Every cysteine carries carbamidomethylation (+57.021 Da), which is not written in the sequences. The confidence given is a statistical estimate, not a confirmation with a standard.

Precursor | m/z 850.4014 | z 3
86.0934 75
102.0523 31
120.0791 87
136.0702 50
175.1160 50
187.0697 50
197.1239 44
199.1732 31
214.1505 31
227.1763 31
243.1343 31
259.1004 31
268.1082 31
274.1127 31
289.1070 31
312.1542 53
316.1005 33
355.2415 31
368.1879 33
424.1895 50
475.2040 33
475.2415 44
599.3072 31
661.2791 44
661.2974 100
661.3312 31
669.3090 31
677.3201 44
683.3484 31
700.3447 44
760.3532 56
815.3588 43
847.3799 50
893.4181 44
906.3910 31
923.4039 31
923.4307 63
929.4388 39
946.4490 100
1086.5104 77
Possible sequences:
  QLLCQGM[Oxidation]VLADAFYYVGENGER [good, 90%]
Mods: oxidation on M7 | Protein match: Leucine--tRNA ligase (leuS, A6T6A3) | Taxon: Klebsiella pneumoniae | Residues whose order the peaks leave open: Q1-G6, L9-Y14, G17-E21
Assignments:
86.0934 75 ?
102.0523 31 ?
120.0791 87 imm F
136.0702 50 ?
175.1160 50 y1
187.0697 50 ?
197.1239 44 ?
199.1732 31 ?
214.1505 31 ?
227.1763 31 ?
243.1343 31 ?
259.1004 31 ?
268.1082 31 ?
274.1127 31 ?
289.1070 31 ?
312.1542 53 ?
316.1005 33 ?
355.2415 31 ?
368.1879 33 ?
424.1895 50 ?
475.2040 33 ?
475.2415 44 ?
599.3072 31 ?
661.2791 44 ?
661.2974 100 y6
661.3312 31 ?
669.3090 31 ?
677.3201 44 ?
683.3484 31 ?
700.3447 44 b6
760.3532 56 y7
815.3588 43 ?
847.3799 50 b7
893.4181 44 ?
906.3910 31 y8-NH3
923.4039 31 ?
923.4307 63 y8
929.4388 39 b8-NH3
946.4490 100 b8
1086.5104 77 ?

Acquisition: Sample organism: Klebsiella pneumoniae. Proteolytic enzyme: trypsin. MS/MS acquired on TripleTOF 5600.